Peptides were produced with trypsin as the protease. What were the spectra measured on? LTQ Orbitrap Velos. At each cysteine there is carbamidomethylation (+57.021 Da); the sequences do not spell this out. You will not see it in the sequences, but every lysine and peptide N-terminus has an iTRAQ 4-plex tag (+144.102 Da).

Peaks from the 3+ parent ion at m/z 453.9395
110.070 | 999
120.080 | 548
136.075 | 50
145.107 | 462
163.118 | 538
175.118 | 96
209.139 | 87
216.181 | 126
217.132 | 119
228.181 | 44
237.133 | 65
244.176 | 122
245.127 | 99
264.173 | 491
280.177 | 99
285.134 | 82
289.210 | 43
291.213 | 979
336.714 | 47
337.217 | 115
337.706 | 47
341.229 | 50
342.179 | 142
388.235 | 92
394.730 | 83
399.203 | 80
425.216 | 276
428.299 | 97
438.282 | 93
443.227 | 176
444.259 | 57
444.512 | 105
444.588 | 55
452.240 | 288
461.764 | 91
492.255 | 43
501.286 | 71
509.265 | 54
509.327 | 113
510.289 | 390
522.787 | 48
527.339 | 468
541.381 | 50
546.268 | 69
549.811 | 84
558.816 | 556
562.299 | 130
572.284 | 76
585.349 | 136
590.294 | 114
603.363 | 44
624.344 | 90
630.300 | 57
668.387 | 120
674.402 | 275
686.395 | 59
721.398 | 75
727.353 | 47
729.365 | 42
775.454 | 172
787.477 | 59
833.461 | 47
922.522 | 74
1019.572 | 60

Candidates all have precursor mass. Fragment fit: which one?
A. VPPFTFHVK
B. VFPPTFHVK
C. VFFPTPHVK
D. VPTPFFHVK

A, i.e. VPPFTFHVK. Totals of matched b and y ions: 17 for A, 12 for B, 6 for C and 12 for D.

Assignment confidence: 0.99
Matched peaks:
- 110.070: H immonium
- 120.080: F immonium
- 145.107: intact tag
- 209.139: int(HV-CO)
- 216.181: a1
- 217.132: int(PF-CO)
- 237.133: int(HV)
- 244.176: b1
- 245.127: int(PF)
- 264.173: y3^2+
- 285.134: int(FH)
- 291.213: y1
- 337.706: y4^2+
- 341.229: b2
- 342.179: int(PPF)
- 438.282: b3
- 443.227: int(PPFT)
- 461.764: y6^2+
- 501.286: y7-H2O^2+
- 509.327: y3-H2O
- 510.289: y7^2+
- 527.339: y3
- 549.811: y8-H2O^2+
- 558.816: y8^2+
- 585.349: b4
- 590.294: int(PPFTF)
- 630.300: int(PFTFH)
- 668.387: b5-H2O
- 674.402: y4
- 686.395: b5
- 727.353: int(PPFTFH)
- 729.365: int(PFTFHV)
- 775.454: y5
- 833.461: b6
- 922.522: y6
- 1019.572: y7